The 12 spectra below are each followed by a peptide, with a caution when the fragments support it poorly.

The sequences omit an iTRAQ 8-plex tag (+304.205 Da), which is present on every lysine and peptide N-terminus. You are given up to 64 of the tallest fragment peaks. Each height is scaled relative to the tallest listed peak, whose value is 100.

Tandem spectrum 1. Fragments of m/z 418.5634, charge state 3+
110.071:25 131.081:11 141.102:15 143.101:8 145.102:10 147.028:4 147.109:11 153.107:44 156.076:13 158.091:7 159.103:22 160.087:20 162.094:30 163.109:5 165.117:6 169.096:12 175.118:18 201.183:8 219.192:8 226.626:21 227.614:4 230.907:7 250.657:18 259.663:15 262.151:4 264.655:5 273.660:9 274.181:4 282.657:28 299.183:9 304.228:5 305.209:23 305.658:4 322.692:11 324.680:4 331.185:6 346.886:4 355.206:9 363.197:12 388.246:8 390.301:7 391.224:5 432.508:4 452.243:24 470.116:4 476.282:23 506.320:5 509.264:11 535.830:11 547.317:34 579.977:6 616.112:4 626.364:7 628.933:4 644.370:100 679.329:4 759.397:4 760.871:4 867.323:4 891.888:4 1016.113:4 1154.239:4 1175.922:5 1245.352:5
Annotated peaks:
ion	m/z
y1-NH3	158.091
y1	175.118
y2	262.151
intact tag	305.209
y6++	322.692
y3	363.197
b1	452.243
y4	476.282
b2	509.264
y5	547.317
y6-H2O	626.364
y6	644.370
Best hit: M(ox)GTPALTSR
Certainty: near certain, 99%
Calculated monoisotopic mass: 1252.6752 Da | Precursor error: -5.5 ppm | Bond coverage: 8 of 8 | Protein: Serine hydroxymethyltransferase (PTTT1_LOCUS3759, A0A8J9SY72)

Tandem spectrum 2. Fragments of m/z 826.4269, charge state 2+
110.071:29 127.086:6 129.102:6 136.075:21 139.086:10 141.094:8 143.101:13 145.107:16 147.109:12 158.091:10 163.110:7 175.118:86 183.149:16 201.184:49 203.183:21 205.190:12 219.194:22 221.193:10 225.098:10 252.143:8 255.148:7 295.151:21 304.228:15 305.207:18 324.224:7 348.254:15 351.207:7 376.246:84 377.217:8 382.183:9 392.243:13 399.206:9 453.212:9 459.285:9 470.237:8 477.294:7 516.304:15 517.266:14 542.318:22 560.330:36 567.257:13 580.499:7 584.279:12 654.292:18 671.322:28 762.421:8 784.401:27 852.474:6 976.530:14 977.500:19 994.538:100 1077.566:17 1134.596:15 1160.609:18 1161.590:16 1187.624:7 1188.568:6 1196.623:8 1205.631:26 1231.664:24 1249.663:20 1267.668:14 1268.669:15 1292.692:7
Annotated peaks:
ion	m/z
H immonium	110.071
y1-NH3	158.091
y1	175.118
internal SH	225.098
y2-NH3	295.151
internal PII	324.224
a1	348.254
b1	376.246
y3-NH3	382.183
y3	399.206
y4-NH3	453.212
b2-H2O	459.285
y4	470.237
b2	477.294
b3-H3PO4	560.330
y5-NH3	567.257
y5	584.279
y6-NH3	654.292
y6	671.322
y7	784.401
y9-H2O	976.530
y9-NH3	977.500
y9	994.538
y10-H3PO4	1077.566
Best hit: ATT(ph)PIISNASHR
Certainty: near certain, 99%
Calculated monoisotopic mass: 1650.8397 Da | Precursor error: -0.3 ppm | Bond coverage: 9 of 11 | Protein: Nuclear pore complex protein (PTTT1_LOCUS9578, A0A8J9SQN7)

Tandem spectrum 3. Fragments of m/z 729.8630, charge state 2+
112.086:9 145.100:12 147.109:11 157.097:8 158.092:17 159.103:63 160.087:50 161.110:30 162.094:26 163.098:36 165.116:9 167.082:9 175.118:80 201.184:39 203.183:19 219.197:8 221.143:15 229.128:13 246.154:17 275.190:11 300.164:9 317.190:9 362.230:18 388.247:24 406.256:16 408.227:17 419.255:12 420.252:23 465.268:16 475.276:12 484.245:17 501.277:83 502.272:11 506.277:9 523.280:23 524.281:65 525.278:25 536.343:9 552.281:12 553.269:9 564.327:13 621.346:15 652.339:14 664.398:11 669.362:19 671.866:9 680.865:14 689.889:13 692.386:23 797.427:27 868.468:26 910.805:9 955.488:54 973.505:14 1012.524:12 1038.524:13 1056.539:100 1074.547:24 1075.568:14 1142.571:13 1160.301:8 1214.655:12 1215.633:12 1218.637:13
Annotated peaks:
ion	m/z
R-NH3 immonium	112.086
y1-NH3	158.092
y1	175.118
y2-NH3	229.128
y2	246.154
y3-NH3	300.164
y3	317.190
b1	406.256
b2-H2O	475.276
y5-NH3	484.245
y5	501.277
b3	564.327
b4	621.346
y7-H3PO4	669.362
prec-H3PO4++	680.865
b5	692.386
y9-H3PO4	797.427
y10-H3PO4	868.468
y11-H3PO4	955.488
Best hit: TSAGAVS(ph)PSAAR
Certainty: near certain, 99%
Calculated monoisotopic mass: 1457.7182 Da | Precursor error: -4.6 ppm | Bond coverage: 8 of 11 | Protein: Ysc84 actin-binding domain-containing protein (PHATR_44183, B5Y5L8)

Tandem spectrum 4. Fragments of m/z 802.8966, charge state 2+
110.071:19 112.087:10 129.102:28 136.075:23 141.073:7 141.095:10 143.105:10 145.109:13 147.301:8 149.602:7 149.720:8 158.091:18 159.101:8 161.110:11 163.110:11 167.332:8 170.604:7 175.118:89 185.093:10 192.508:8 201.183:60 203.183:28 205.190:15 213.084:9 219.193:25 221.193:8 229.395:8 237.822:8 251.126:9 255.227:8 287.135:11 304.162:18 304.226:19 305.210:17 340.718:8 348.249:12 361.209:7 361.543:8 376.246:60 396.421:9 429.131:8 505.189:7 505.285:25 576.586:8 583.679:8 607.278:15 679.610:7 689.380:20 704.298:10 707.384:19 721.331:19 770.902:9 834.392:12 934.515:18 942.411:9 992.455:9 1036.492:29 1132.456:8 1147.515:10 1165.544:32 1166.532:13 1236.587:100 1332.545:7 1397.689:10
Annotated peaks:
ion	m/z
R-NH3 immonium	112.087
Y immonium	136.075
y1-NH3	158.091
y1	175.118
y2-NH3	287.135
y2	304.162
intact tag	305.210
a1	348.249
b1	376.246
b2	505.285
y5-CH4SO	607.278
b4-H2O	689.380
b4	707.384
b6	934.515
y10-CH4SO	1165.544
Best hit: AETTLNYGM(ox)ER
Certainty: near certain, 99%
Calculated monoisotopic mass: 1603.7819 Da | Precursor error: -2.0 ppm | Bond coverage: 6 of 10 | Protein: Coatomer subunit beta' (COPbeta2, B7FZS9)

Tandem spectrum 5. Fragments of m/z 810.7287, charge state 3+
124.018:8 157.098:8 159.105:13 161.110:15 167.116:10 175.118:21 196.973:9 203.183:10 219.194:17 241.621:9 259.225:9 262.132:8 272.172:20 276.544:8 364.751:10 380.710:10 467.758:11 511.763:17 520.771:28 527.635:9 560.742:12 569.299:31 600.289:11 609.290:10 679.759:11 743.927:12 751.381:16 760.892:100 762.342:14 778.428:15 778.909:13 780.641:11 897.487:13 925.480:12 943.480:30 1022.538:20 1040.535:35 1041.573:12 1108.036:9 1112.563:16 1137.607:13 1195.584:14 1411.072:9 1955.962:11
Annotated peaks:
ion	m/z
y1	175.118
y2	272.172
y10-H2O++	511.763
y10++	520.771
y11++	569.299
b5-H2O	778.428
b6	897.487
y9-H2O	925.480
y9	943.480
y10-H2O	1022.538
y10	1040.535
b8	1112.563
y11	1137.607
Best hit: STTTTTTNT(ph)PPPSVTEGTPR
Certainty: likely, 75%
Other candidates: STTTTTT(ph)NTPPPSVTEGTPR, long shot, 5%; something unlisted, long shot, 20%
Same sequence; the site is what is uncertain.
Protein: H15 domain-containing protein (PHATRDRAFT_50493, B7GE97)

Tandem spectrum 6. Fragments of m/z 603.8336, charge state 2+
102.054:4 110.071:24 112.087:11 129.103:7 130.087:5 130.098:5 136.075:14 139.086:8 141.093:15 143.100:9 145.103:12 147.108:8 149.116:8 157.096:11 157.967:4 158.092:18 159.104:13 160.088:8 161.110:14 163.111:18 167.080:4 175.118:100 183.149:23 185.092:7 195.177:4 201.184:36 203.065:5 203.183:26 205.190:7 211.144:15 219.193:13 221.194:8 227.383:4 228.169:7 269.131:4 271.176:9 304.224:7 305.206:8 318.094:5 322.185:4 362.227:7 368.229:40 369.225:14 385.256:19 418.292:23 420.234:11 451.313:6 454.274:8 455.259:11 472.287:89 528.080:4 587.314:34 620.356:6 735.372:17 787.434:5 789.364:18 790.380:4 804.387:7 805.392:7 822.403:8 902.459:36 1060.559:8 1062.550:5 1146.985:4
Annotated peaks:
ion	m/z
R-NH3 immonium	112.087
internal SP-CO	157.096
y1-NH3	158.092
internal SP-H2O	167.080
y1	175.118
internal PL-CO	183.149
internal SP	185.092
internal SD	203.065
internal PL	211.144
y2-NH3	271.176
internal SDD	318.094
y3-NH3	368.229
y3	385.256
b1	418.292
y4-H2O	454.274
y4-NH3	455.259
y4	472.287
y5	587.314
b3	620.356
b4	735.372
y7	789.364
b5-H2O	804.387
b5	822.403
Best hit: LSDDSPLR
Certainty: near certain, 98%
Calculated monoisotopic mass: 1205.6559 Da | Precursor error: -2.7 ppm | Bond coverage: 5 of 7 | Protein: Uncharacterized protein (PTTT1_LOCUS55612, A0A8J9THA9)

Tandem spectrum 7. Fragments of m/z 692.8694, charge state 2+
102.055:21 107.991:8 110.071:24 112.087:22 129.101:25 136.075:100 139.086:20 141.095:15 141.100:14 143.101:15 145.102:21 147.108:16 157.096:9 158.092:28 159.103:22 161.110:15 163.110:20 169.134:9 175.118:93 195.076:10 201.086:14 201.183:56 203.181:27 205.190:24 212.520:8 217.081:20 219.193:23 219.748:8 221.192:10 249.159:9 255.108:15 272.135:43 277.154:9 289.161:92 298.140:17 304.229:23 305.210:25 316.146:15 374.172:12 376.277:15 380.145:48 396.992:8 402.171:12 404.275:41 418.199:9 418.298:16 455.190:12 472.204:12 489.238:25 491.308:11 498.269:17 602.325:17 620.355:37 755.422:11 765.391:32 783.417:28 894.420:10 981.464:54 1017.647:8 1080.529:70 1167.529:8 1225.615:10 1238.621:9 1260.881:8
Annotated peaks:
ion	m/z
E immonium	102.055
R-NH3 immonium	112.087
Y immonium	136.075
y1-NH3	158.092
y1	175.118
internal AE	201.086
internal SE	217.081
internal YI-CO	249.159
y2-NH3	272.135
internal YI	277.154
y2	289.161
intact tag	305.210
internal SEY	380.145
b1	404.275
y3	418.199
y4	489.238
b2	491.308
y5	602.325
b3	620.355
a4	755.422
y6	765.391
b4	783.417
y7	894.420
y8	981.464
Best hit: VSEYIAENR
Certainty: near certain, 99%
Calculated monoisotopic mass: 1383.7301 Da | Precursor error: -4.2 ppm | Bond coverage: 8 of 8 | Protein: glutamate synthase (ferredoxin) (GltX, B7GAZ5)

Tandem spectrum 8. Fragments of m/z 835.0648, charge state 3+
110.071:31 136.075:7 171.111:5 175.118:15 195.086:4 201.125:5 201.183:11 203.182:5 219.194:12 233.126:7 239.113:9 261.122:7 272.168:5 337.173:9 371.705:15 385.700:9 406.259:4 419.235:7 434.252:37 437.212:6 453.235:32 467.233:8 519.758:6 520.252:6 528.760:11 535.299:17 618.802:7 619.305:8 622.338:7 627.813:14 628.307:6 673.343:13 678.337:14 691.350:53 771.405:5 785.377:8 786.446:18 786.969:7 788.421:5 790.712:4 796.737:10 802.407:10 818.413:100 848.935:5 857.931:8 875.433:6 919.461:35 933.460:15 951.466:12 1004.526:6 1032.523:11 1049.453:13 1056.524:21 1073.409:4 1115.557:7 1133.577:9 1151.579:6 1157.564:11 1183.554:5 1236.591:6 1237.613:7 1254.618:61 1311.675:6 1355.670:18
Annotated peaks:
ion	m/z
H immonium	110.071
Y immonium	136.075
y1	175.118
internal PY-CO	233.126
internal TH	239.113
internal PY	261.122
a1	406.259
y3	419.235
b1	434.252
internal TPTH	437.212
y9-H2O++	519.758
y9-NH3++	520.252
y9++	528.760
b2	535.299
y11-H2O++	618.802
y11-NH3++	619.305
b3	622.338
y11++	627.813
y12++	678.337
b4-H3PO4	691.350
b5-H3PO4	788.421
prec-H3PO4+++	802.407
y7	818.413
y15-H2O++	848.935
y15++	857.931
y8	919.461
b6-H3PO4	951.466
b6	1049.453
y9	1056.524
b8-H3PO4	1151.579
y10	1157.564
y11-H2O	1236.591
y11-NH3	1237.613
y11	1254.618
y12	1355.670
Best hit: ETSS(ph)PYVTPTHTPQSSPFR
Certainty: very likely, 95%
Calculated monoisotopic mass: 2502.1735 Da | Precursor error: -0.4 ppm | Bond coverage: 13 of 18 | Protein: WW domain-containing protein (PHATRDRAFT_49065, B7G9D5)

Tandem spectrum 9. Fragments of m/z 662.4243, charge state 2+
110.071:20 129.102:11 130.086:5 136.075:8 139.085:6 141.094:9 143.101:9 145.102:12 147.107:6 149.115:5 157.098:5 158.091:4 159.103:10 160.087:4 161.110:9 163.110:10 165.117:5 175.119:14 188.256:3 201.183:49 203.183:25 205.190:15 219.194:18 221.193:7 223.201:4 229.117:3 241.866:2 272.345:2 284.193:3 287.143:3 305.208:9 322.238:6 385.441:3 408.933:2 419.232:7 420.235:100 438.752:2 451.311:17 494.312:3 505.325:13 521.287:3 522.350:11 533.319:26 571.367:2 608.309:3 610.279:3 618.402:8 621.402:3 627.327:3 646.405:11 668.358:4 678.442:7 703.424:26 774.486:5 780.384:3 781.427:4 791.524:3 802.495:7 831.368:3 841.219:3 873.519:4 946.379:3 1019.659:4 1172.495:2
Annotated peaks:
ion	m/z
internal LLG	284.193
intact tag	305.208
b1	420.235
y1	451.311
a2	505.325
y2	522.350
b2	533.319
a3	618.402
b3	646.405
y4	678.442
b4	703.424
y5-NH3	774.486
y5	791.524
b5	802.495
b6	873.519
Best hit: DLLGVAK
Certainty: near certain, 98%
Calculated monoisotopic mass: 1322.8383 Da | Precursor error: -3.2 ppm | Bond coverage: 6 of 6 | Protein: rRNA 2'-O-methyltransferase fibrillarin (PHATRDRAFT_48920, B7G8V5)

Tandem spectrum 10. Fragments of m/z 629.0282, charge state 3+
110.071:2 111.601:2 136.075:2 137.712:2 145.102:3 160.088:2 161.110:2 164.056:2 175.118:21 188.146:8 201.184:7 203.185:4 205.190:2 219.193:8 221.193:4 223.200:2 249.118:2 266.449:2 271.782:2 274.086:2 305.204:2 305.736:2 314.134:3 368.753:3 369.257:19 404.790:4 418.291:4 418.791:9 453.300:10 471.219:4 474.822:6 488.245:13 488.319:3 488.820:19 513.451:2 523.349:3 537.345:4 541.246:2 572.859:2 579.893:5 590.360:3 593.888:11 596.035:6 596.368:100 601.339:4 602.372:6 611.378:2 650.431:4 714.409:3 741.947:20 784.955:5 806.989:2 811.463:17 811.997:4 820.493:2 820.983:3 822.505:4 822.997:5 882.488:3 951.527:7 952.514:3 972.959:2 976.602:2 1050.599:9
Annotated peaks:
ion	m/z
y1	175.118
internal PTD	314.134
b1++	369.257
b2++	418.791
b3-H3PO4++	453.300
y4-NH3	471.219
y4	488.245
b4-H3PO4++	488.820
b5-H3PO4++	537.345
b6-H3PO4++	593.888
prec-H3PO4+++	596.368
b7-H3PO4++	650.431
y6	714.409
b10-H3PO4++	806.989
y7	811.463
y9-H3PO4	951.527
y10-H3PO4	1050.599
Best hit: KVS(ph)APIIPTDR
Certainty: near certain, 99%
Calculated monoisotopic mass: 1884.0695 Da | Precursor error: -3.6 ppm | Bond coverage: 6 of 10 | Protein: Alpha-type protein kinase domain-containing protein (PHATRDRAFT_34488, B7FW65)

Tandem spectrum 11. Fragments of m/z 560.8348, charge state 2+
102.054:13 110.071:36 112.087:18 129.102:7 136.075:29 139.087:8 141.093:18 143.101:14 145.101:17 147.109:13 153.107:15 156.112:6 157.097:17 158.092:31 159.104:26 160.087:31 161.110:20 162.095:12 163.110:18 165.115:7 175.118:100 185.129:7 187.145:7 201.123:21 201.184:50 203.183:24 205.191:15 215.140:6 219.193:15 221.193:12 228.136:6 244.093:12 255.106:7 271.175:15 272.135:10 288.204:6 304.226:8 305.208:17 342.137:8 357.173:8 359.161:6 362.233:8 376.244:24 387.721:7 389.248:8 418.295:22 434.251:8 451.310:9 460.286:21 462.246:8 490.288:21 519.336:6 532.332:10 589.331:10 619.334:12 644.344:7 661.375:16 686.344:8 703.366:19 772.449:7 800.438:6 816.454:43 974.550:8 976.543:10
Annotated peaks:
ion	m/z
E immonium	102.054
R-NH3 immonium	112.087
y1-NH3	158.092
y1	175.118
y2-NH3	271.175
y2	288.204
y3	389.248
b1	418.295
y4	460.286
b2	532.332
y5	589.331
b3-NH3	644.344
b3	661.375
y6-NH3	686.344
y6	703.366
b5-NH3	816.454
Best hit: LNEATIR
Certainty: near certain, 99%
Calculated monoisotopic mass: 1119.6555 Da | Precursor error: -0.4 ppm | Bond coverage: 6 of 6 | Protein: 60S ribosomal protein L7 (PTTT1_LOCUS23247, A0A8J9T5X0)

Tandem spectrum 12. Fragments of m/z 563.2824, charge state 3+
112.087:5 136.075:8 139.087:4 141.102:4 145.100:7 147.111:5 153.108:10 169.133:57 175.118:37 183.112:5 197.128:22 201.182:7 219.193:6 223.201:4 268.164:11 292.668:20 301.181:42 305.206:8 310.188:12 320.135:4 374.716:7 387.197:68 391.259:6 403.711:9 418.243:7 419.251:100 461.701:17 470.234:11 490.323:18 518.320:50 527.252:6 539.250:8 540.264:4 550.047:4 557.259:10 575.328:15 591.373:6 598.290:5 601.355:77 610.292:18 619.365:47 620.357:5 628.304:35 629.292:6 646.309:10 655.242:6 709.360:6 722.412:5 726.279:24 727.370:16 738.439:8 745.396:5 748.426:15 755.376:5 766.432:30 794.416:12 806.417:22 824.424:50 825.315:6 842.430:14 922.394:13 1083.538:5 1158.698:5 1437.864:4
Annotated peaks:
ion	m/z
R-NH3 immonium	112.087
internal PV-CO	169.133
y1	175.118
internal PV	197.128
internal PVA	268.164
y3	387.197
a1	391.259
b1	419.251
y8++	461.701
y4-H3PO4	470.234
a2	490.323
b2	518.320
y5-H3PO4	557.259
a3	591.373
b3-H2O	601.355
b3	619.365
y6-H3PO4	628.304
y5	655.242
y6	726.279
y7-H3PO4	727.370
a4	738.439
b4-H2O	748.426
b4	766.432
y8-H3PO4	824.424
y8	922.394
Best hit: NVTFPVAST(ph)PDR
Certainty: very likely, 95%
Other candidates: NVTFPVAS(ph)TPDR, long shot, 5%
Same sequence; the site is what is uncertain.
Calculated monoisotopic mass: 1686.8285 Da | Precursor error: -1.9 ppm | Bond coverage: 8 of 11 | Protein: Transmembrane protein (PTTT1_LOCUS18944, A0A8J9SUI1)

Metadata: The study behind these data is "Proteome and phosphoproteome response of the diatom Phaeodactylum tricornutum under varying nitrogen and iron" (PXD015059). The biological material was derived from Phaeodactylum tricornutum. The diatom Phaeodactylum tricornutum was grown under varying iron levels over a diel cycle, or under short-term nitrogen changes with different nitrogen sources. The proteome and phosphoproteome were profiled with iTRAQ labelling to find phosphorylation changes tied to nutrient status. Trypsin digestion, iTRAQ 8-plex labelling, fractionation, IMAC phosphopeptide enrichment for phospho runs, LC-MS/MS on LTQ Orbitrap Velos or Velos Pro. Enzyme: trypsin. MS/MS acquired on LTQ Orbitrap Velos.